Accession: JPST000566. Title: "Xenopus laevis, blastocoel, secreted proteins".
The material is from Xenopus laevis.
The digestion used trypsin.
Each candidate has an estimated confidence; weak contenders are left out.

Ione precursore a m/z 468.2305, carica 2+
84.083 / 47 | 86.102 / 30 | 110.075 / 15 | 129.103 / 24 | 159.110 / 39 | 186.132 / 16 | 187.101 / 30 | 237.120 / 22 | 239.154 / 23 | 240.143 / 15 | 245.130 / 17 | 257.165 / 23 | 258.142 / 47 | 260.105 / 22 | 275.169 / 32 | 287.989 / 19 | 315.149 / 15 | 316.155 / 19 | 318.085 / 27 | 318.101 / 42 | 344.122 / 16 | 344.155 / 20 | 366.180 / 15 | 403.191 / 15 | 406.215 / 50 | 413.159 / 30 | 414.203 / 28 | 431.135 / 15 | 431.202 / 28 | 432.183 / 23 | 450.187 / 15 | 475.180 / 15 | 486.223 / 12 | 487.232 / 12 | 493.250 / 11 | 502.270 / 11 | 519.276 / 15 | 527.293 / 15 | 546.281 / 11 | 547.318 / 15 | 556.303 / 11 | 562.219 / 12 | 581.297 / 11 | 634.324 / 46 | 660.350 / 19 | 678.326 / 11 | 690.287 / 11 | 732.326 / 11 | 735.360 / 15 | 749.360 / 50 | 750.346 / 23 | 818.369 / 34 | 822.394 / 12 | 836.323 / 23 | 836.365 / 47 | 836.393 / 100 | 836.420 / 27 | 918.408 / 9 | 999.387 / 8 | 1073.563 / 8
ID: VSDDLMQK
Confidence in the match: almost certain, 99%
Mods: none
Molecular formula: C38H66N10O15S
Precursor mass error: +3.7 ppm
Explained intensity: 42%
Bond coverage: 6 of 7
Neutral mass: 934.446 Da
Residues the ladder does not order: Q7-K8
Assigned peaks:
K-NH3 immonium	84.083
y1-H2O	129.103
a2	159.110
b2	187.101
y2-H2O	257.165
y2-NH3	258.142
y2	275.169
y6-H2O²⁺	366.180
y3	406.215
internal-DDLM	475.180
y4-NH3	502.270
y4	519.276
y5	634.324
y6-NH3	732.326
y6	749.360
y7-H2O	818.369
y7	836.393